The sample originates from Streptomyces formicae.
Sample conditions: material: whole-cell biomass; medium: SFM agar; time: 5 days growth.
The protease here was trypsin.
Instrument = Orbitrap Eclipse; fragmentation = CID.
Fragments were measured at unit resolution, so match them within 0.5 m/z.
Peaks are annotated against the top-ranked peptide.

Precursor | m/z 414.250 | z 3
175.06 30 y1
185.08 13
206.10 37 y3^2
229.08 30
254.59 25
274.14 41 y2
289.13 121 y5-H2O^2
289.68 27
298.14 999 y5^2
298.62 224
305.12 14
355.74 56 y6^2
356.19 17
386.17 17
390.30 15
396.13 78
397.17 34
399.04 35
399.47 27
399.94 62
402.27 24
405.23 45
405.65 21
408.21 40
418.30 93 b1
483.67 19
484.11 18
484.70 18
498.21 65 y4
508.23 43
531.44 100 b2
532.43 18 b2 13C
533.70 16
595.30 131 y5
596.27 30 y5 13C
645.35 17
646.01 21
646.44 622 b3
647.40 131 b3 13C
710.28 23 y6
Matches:
  [+304.2071]-LLDPSHVR (0.99)
Mods: a TMTpro tag on the N-terminus
Explained intensity: 73%
Bonds covered: 7 of 7
From protein: Long-chain-fatty-acid--CoA ligase (KY5_0297c, A0A291Q1D9)
Protein's organism: Streptomyces formicae